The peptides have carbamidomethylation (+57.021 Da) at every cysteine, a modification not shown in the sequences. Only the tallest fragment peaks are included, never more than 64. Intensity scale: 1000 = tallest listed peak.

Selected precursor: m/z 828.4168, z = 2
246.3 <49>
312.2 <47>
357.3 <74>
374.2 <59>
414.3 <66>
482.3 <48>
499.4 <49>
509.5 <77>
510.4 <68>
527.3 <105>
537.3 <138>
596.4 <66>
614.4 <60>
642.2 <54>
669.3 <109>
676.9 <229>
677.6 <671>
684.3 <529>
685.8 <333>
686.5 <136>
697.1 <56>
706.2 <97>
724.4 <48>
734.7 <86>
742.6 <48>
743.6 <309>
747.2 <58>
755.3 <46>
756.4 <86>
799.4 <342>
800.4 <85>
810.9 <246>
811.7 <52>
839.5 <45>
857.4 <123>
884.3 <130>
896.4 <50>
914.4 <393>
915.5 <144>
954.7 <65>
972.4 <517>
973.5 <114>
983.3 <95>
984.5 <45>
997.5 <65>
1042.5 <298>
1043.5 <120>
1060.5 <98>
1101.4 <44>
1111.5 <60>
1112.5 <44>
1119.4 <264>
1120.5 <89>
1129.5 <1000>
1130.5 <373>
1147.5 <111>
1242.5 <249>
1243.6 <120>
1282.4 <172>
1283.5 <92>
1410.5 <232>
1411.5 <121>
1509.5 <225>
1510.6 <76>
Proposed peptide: GLDQLSKDDFYQVK (confidence 0.99)
PTMs: none | Chemical formula: C74H114N18O25 | Monoisotopic mass: 1654.8203 Da | Cleavages seen: 12 of 13 | Source protein: Carbamoyl phosphate synthase arginine-specific large chain, chloroplastic (CARB, B9EXM2) | Protein positions: 550-563 | Taxon: Oryza sativa | Precursor neutral mass: 1654.819 Da | Order not shown by the fragments: G1-L2
Labelled peaks:
246.3,y2
357.3,y3-NH3
374.2,y3
414.3,b4
499.4,a5
527.3,b5
537.3,y4
614.4,b6
676.9,y11-H2O²⁺
684.3,y5
685.8,y11²⁺
724.4,b7-H2O
743.6,y12²⁺
755.3,b13²⁺
799.4,y6
800.4,y6 13C
839.5,b8-H2O
857.4,b8
896.4,y7-H2O
914.4,y7
915.5,y7 13C
972.4,b9
973.5,b9 13C
1042.5,y8
1043.5,y8 13C
1101.4,b10-H2O
1111.5,y9-H2O
1119.4,b10
1120.5,b10 13C
1129.5,y9
1130.5,y9 13C
1242.5,y10
1243.6,y10 13C
1282.4,b11
1283.5,b11 13C
1410.5,b12
1411.5,b12 13C
1509.5,b13
1510.6,b13 13C

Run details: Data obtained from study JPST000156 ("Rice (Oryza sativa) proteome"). Organism of origin: Oryza sativa. Conditions of this sample: material: undifferentiated cultured cells; extract: tryptic digest. Protease for the digest: trypsin. Spectra from LTQ Orbitrap. Expect fragment mass errors of up to 0.5 m/z.